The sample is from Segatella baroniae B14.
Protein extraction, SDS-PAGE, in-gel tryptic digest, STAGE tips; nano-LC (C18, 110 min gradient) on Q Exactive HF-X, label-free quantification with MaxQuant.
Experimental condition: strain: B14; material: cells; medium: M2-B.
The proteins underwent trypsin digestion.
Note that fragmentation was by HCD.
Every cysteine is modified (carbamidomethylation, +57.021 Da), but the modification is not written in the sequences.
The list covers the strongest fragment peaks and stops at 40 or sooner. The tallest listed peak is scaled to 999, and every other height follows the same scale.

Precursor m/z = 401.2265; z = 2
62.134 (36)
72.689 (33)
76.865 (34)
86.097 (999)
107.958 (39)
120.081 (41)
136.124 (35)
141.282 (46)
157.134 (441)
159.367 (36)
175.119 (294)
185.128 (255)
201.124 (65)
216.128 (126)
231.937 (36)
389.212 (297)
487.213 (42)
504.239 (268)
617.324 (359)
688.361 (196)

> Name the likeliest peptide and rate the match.
LALDVDR - very high, 99%

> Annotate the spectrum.
L/I immonium 86.097
a2+ 157.134
y1+ 175.119
b2+ 185.128
y3+ 389.212
y4-NH3+ 487.213
y4+ 504.239
y5+ 617.324
y6+ 688.361

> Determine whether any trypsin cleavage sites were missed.
Zero missed sites.

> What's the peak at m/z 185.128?
m/z 185.128, ion b2+, the first 2 residues (LA), charge 1+.

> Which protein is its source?
Endopeptidase PepO (pepO, D8DYM9), residues 95 to 101.